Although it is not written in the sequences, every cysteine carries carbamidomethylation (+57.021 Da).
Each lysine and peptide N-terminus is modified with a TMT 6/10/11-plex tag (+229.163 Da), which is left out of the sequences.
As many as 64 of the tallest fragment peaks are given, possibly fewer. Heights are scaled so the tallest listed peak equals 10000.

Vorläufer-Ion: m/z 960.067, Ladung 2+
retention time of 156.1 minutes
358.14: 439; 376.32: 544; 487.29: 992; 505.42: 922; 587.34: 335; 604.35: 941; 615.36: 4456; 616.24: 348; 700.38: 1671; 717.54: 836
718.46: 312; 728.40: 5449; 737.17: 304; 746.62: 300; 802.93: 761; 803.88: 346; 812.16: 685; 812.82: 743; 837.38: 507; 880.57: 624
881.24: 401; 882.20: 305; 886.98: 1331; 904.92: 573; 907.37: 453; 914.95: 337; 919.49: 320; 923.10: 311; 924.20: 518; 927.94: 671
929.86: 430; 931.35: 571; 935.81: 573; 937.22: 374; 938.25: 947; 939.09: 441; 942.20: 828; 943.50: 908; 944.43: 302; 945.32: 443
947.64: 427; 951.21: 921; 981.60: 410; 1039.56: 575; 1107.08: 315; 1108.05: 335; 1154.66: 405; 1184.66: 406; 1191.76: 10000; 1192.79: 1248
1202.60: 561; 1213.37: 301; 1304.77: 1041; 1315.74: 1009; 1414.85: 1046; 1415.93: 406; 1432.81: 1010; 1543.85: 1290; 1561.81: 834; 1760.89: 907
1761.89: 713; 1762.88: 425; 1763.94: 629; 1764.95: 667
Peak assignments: {"b1": 358.14, "y1": 376.32, "b2": 487.29, "y2": 505.42, "y3": 604.35, "b3": 615.36, "b3 13C": 616.24, "a4": 700.38, "y4": 717.54, "y4 13C": 718.46, "b4": 728.40, "y5": 880.57, "precursor-H2O 2+": 951.21, "y6": 981.60, "b7": 1039.56, "b8-H2O": 1184.66, "y8": 1191.76, "y8 13C": 1192.79, "b8": 1202.60, "y9": 1304.77, "b9": 1315.74, "b10": 1414.85, "y10": 1432.81, "b11": 1543.85, "y11": 1561.81}
Likeliest peptide: QEQIPLTYIVEK
Confidence in the match: 99%
Modified residues: only the fixed ones | Molecular formula: C83[13C]8H149N17[15N]2O25 | Matched intensity: 65% | Backbone bonds with an ion: 10 of 11 | Protein: Metalloendopeptidase OMA1, mitochondrial (OMA1, Q96E52) | Location: 509-520 | Species: Homo sapiens | Neutral mass: 1918.119 Da | Residues the ladder does not order: P5-L6

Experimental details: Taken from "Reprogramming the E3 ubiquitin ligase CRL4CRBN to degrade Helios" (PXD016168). The sample under study is from Homo sapiens. Sample conditions: run type: fraction series; strain: Jurkat; material: cells; health: T-cell acute lymphoblastic leukemia cell line; time: 4 hours; tmt channels: vehicle (DMSO) x3, ALV1 1 µM, ALV2 1 µM; fraction: 3. Cleaved with trypsin. Note that the data were acquired on Orbitrap Fusion Lumos with CID fragmentation. Fragment m/z values are accurate only to about 0.5.